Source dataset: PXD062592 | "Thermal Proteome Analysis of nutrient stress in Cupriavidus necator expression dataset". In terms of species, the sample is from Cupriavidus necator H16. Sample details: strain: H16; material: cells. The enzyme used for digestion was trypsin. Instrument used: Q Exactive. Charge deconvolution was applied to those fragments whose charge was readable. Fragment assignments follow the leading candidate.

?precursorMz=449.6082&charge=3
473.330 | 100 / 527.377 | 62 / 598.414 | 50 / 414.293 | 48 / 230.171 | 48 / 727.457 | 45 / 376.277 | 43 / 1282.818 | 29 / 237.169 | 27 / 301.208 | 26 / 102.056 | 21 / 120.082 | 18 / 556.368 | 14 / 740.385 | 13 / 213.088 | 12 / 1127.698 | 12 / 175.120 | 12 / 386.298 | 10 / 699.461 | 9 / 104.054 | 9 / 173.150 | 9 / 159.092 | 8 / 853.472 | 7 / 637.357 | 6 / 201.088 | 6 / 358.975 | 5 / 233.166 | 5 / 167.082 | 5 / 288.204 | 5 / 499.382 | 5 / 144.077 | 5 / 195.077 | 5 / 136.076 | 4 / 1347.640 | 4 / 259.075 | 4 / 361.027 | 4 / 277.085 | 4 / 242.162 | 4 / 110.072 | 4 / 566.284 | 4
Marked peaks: 376.277 (y1 +K[TMT6plex]), 473.330 (y2 +P), 237.169 (y2^2), 301.208 (b1 +[TMT6plex]-A), 414.293 (b2 +I), 527.377 (b3 +L), 598.414 (b4 +A), 727.457 (b5 +E), 556.368 (y3-CH4SO), 386.298 (a2), 499.382 (a3), 699.461 (a5), 201.088 (internal AE), 259.075 (internal EM[Oxidation]-H2O), 277.085 (internal EM[Oxidation]), 102.056 (imm(E)), 104.054 (imm(M)), 230.171 (intact tag)
Proposed peptide: [TMT6plex]-AILAEM[Oxidation]PK[TMT6plex]
Reliability: high
Mods: a TMT 6/10/11-plex tag on the N-terminus, oxidation on M6 and a TMT 6/10/11-plex tag on K8; Calculated monoisotopic mass: 1345.8045 Da; Precursor mass error: -1.3 ppm; Bonds covered: 7 of 7; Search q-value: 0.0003; Source protein: ABC-type transporter, periplasmic component: HAAT family (livK2, Q0K7B6); Neutral mass: 1345.803 Da; Residues whose order the peaks leave open: none